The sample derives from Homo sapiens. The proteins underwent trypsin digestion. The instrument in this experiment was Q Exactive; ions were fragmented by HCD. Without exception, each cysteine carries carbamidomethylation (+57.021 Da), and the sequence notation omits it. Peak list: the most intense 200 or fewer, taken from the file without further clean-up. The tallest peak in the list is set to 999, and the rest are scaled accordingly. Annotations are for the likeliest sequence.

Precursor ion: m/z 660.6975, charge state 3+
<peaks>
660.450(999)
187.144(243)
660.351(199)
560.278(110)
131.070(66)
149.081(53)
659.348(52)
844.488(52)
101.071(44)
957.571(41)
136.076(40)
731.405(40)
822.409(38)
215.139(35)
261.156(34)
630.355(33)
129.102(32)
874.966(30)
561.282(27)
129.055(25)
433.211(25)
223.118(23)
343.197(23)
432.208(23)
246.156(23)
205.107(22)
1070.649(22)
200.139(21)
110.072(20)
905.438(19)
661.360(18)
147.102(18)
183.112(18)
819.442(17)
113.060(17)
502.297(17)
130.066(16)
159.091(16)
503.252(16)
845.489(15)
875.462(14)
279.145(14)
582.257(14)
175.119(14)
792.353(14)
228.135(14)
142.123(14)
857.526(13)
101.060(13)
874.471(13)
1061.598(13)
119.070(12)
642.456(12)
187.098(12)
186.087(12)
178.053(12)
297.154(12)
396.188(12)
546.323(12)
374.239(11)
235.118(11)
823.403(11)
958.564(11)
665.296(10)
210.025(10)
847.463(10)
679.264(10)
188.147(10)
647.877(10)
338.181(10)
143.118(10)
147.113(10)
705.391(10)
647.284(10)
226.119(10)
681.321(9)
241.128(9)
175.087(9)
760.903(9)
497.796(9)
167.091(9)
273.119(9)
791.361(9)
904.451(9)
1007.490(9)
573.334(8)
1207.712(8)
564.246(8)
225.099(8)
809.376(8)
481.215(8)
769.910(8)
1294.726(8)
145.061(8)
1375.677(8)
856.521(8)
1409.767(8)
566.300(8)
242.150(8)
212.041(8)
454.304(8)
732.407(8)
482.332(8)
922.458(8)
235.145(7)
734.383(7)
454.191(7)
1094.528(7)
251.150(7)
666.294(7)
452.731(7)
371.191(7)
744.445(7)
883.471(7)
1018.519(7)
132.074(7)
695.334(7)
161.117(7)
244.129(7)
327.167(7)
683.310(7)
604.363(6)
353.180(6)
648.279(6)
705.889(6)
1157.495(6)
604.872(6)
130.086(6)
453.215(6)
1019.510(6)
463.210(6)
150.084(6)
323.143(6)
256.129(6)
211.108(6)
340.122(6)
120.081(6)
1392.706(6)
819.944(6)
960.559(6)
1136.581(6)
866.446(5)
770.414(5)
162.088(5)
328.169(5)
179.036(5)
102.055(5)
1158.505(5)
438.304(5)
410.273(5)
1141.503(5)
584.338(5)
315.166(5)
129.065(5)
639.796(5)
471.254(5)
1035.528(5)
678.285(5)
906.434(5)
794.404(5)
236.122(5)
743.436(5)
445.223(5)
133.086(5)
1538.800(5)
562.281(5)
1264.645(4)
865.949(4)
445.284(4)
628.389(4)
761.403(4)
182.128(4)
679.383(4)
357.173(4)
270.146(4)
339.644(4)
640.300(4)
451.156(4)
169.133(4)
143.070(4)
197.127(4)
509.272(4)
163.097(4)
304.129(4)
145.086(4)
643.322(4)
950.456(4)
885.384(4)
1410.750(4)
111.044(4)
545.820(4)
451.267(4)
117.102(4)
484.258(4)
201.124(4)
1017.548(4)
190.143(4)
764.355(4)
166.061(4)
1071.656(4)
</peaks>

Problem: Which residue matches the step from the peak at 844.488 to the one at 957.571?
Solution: The difference is 113.083, which corresponds to leucine or isoleucine (L/I), residue mass 113.084.

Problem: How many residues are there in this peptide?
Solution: Number of residues: 19.

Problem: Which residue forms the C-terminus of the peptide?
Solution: That is lysine (K).

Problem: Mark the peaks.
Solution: y1 +K (147.11) | y2 +N (261.16) | y3 +L (374.24) | y5 +GA (502.30) | y6 +A (573.33) | y7 +G (630.36) | y8 +T (731.41) | y9 +L (844.49) | y10 +I (957.57) | y11 +L (1070.65) | y12 +H (1207.71) | y12++ (604.36) | y13++ +S (647.88) | y14 +N[Deamidated] (1409.77) | y14++ (705.39) | y15 +E (1538.80) | y15++ (769.91) | y16++ +V (819.44) | y17++ +Q (883.47) | b2 +TI (215.14) | b3 +Q (343.20) | y1-H2O (129.10) | y1-NH3 (130.09) | y2-NH3 (244.13) | y15-H2O++ (760.90) | y17-H2O++ (874.47) | y17-NH3++ (874.97) | b2-H2O (197.13) | b9-H2O++ (503.25) | a2 (187.14) | int GA (129.07) | int GAG (186.09) | int QV-CO (200.14) | int SH (225.10) | int QV (228.14) | int IQ (242.15) | int HL (251.15) | int SHL (338.18) | int N[Deamidated]SH (340.12) | int SHLI (451.27) | immonium Q (101.07) | immonium E (102.06) | immonium H (110.07) | a2 M+1 (188.15) | y14++ M+1 (705.89) | y8 M+1 (732.41) | y15-H2O++ M+1 (761.40) | y15++ M+1 (770.41) | y16++ M+1 (819.94) | y9 M+1 (845.49) | y17-NH3++ M+1 (875.46) | y11 M+1 (1071.66)

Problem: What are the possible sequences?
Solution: TIQVEN[Deamidated]SHLILTGAGALNK (0.99)

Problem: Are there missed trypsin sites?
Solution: No missed cleavages.

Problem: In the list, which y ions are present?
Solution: y1, y2, y3, y5, y6, y7, y8, y9, y10, y11, y12, y13, y14, y15, y16 and y17.